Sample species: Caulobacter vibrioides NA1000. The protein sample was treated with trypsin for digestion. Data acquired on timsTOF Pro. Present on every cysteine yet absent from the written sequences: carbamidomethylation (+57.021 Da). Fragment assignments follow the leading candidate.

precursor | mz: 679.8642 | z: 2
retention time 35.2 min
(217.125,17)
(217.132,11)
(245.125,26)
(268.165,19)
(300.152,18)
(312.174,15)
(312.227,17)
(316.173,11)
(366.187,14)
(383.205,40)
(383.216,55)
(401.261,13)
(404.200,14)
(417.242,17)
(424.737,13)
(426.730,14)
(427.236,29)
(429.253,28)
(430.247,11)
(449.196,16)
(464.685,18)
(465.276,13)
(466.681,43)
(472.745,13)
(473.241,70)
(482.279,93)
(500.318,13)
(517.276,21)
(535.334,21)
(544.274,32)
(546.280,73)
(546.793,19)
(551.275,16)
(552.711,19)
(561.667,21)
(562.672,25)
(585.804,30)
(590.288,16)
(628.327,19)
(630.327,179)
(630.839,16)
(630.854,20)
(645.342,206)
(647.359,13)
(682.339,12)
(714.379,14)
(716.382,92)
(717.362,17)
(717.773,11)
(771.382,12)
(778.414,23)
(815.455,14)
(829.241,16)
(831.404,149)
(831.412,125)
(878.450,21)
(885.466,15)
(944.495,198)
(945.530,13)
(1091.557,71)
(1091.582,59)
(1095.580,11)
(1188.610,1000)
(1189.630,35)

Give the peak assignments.
268.165  b3
300.152  internal IDA
312.174  y2
366.187  y3-NH3
383.216  y3
472.745  y8^2
473.241  internal PFID
482.279  y4
544.274  internal PFIDA
546.280  y9^2
585.804  y10-H2O^2
628.327  y5-NH3
630.327  y11^2
645.342  y5
714.379  b7
716.382  y6
831.412  y7
944.495  y8
1091.557  y9
1188.610  y10

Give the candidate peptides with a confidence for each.
VAPFIDAYVAHR, 99%

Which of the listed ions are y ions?
y2, y3, y4, y5, y6, y7, y8, y9, y10 and y11.